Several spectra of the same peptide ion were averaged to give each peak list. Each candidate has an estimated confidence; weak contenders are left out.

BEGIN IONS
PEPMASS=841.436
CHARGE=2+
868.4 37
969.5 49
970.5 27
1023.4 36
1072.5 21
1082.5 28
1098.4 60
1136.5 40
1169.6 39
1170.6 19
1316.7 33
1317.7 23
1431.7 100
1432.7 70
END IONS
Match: HIDFSLTSPLGGGPAGR
Confidence in the match: highly likely
Monoisotopic mass: 1680.8584 Da
Intensity explained: 73%
Cleavages seen: 6 of 16
Annotated peaks:
y10: 868.4
y11: 969.5
y11 isotope: 970.5
y12: 1082.5
y13: 1169.6
y13 isotope: 1170.6
y14: 1316.7
y14 isotope: 1317.7
y15: 1431.7
y15 isotope: 1432.7

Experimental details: The sample comes from Zea mays. The data were collected using HCD fragmentation. The fragment scans are low resolution (about ±0.5 m/z).